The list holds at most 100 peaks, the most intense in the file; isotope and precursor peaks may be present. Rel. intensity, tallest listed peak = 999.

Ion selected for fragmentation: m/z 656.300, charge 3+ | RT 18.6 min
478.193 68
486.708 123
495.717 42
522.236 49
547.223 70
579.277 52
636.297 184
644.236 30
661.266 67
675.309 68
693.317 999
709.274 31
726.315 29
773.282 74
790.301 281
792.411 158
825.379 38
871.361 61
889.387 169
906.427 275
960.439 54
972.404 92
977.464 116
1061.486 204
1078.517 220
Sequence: M(ox)VGENNEVTANVGGGSSSNK - 0.90
Modified residues: oxidation on M1 | Monoisotopic mass: 1965.8698 Da | Intensity explained: 86% | Bond coverage: 9 of 19
Marked peaks:
| m/z | ion |
|---|---|
| 547.223 | b5 |
| 579.277 | y6 |
| 636.297 | y7 |
| 644.236 | b6-NH3 |
| 661.266 | b6 |
| 675.309 | y8-H2O |
| 693.317 | y8 |
| 773.282 | b7-NH3 |
| 790.301 | b7 |
| 825.379 | b8-CH4SO |
| 871.361 | b8-H2O |
| 889.387 | b8 |
| 906.427 | y10 |
| 960.439 | y11-NH3 |
| 972.404 | b9-H2O |
| 977.464 | y11 |
| 1061.486 | y12-NH3 |
| 1078.517 | y12 |

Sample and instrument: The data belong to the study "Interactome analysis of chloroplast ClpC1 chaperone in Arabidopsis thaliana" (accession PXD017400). Taxon: Arabidopsis thaliana. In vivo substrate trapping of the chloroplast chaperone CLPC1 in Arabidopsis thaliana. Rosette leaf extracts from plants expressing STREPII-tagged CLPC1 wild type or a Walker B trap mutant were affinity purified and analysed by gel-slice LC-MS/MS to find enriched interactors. The sample: material: rosette leaf, StrepTactin affinity eluate. Peptides were generated by digestion with trypsin. For these measurements the instrument was Q Exactive.